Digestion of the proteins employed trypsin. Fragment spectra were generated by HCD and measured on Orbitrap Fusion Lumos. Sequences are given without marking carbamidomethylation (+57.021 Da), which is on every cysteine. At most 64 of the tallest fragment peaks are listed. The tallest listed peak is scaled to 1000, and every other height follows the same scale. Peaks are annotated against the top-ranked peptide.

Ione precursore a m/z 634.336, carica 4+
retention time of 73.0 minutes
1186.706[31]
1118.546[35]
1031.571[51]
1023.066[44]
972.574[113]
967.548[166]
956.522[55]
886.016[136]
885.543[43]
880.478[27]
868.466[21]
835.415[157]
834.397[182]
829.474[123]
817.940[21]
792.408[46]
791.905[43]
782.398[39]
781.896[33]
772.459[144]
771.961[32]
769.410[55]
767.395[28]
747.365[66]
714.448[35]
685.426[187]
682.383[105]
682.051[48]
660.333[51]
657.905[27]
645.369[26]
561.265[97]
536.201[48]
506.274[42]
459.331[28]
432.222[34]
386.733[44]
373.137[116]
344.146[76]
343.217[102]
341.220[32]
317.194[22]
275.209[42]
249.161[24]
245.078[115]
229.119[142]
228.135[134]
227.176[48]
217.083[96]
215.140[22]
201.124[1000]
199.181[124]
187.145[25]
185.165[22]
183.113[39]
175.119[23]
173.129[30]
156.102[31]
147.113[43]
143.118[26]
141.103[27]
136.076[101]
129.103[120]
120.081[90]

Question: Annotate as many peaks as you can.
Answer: y1 (147.113); y2 (275.209); y4 (459.331); y6 (685.426); y6(2+) (343.217); y7 (772.459); y7(2+) (386.733); y8 (885.543); y9 (972.574); y11 (1186.706); y12(2+) (657.905); y13(2+) (714.448); y14(2+) (771.961); y15(2+) (829.474); y16(2+) (886.016); y17(2+) (967.548); y17(3+) (645.369); y18(2+) (1031.571); y20(3+) (769.410); b2 (229.119); b3 (344.146); y1-18 (129.103); y18-17(2+) (1023.066); a2 (201.124); int TL-28 (187.145); int TL (215.140); int DE-28 (217.083); int DE (245.078); int DEQ (373.137); int DEQY (536.201); immonium Y (136.076)

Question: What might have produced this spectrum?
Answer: DIDEQYLDDIKTLSLSPEAIKK - 99%